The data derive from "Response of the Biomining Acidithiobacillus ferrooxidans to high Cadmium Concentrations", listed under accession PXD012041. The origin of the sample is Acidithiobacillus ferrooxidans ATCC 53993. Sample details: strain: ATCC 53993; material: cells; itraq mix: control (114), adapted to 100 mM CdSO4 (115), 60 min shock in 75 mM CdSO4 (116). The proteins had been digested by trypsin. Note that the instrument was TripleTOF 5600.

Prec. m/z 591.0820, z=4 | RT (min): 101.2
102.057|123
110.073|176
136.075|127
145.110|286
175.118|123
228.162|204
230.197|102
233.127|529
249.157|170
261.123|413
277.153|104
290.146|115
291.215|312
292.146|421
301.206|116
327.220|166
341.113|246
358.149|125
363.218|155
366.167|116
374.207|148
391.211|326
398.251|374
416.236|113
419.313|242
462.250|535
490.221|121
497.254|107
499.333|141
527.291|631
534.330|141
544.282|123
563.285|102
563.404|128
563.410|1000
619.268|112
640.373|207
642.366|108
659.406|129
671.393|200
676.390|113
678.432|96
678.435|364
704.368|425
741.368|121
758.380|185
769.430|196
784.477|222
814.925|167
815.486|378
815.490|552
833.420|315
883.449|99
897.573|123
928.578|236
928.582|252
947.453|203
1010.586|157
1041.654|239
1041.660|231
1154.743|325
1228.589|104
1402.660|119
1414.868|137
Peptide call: (itraq4)-M(ox)VAELENPYILLHDK(itraq4)K(itraq4), secure
Mods: an iTRAQ 4-plex tag on the N-terminus, oxidation on M1, an iTRAQ 4-plex tag on K15 and an iTRAQ 4-plex tag on K16; Chemical formula: C99[13C]9H177N24[15N]3O29S; Calculated monoisotopic mass: 2360.3139 Da; Precursor mass error: -6.4 ppm; Cleavages seen: 14 of 15; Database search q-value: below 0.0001; From protein: Chaperonin GroEL (groEL, B5EN19); Protein positions: 211-226; Precursor neutral mass: 2360.299 Da
Peaks accounted for:
mz,ion
291.215,y1
563.410,y2
678.435,y3
815.490,y4
928.582,y5
1041.660,y6
1154.743,y7
659.406,y8^2+
1414.868,y9
292.146,b1
391.211,b2
462.250,b3
704.368,b5
833.420,b6
947.453,b7
398.251,b3-64
527.291,b4-64
640.373,b5-64
363.218,a2
233.127,internal PY-28
249.157,internal YI-28
261.123,internal PY
277.153,internal YI
374.207,internal PYI
110.073,immonium H
136.075,immonium Y
145.110,intact tag